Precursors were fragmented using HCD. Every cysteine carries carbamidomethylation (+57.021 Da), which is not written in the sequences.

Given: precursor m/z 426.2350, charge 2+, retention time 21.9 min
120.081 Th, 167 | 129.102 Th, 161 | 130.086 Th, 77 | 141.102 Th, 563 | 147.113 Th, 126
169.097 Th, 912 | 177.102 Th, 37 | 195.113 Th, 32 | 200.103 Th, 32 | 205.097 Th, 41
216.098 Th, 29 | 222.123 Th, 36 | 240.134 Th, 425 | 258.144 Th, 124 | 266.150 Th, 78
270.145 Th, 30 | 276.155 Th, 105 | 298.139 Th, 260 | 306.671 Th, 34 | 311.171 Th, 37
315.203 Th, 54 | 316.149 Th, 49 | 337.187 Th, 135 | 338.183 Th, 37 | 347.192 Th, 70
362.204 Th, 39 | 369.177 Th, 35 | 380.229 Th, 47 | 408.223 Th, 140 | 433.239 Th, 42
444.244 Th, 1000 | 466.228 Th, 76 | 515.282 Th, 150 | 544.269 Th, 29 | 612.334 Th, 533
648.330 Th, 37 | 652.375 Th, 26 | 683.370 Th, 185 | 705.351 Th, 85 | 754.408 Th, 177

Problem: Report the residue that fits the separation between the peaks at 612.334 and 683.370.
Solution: A gap of 71.036 fits alanine (A), residue mass 71.037.

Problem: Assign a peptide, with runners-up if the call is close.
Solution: {"PAAPAPAEK": "very strong"}

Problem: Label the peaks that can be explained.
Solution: {"y1-H2O": 129.10, "y1-NH3": 130.09, "a2": 141.10, "y1": 147.11, "b2": 169.10, "b3-H2O": 222.12, "b3": 240.13, "y5++": 258.14, "internal-PAP": 266.15, "y2": 276.16, "internal-PAE": 298.14, "y6++": 306.67, "internal-AAPA": 311.17, "b4": 337.19, "y3": 347.19, "internal-APAE": 369.18, "a5": 380.23, "b5": 408.22, "y4": 444.24, "internal-PAPAE": 466.23, "y5": 515.28, "y6": 612.33, "y7": 683.37, "b8": 705.35, "y8": 754.41}

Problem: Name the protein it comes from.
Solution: Histone H1.4 (H1-4, P10412), residues 9 to 17.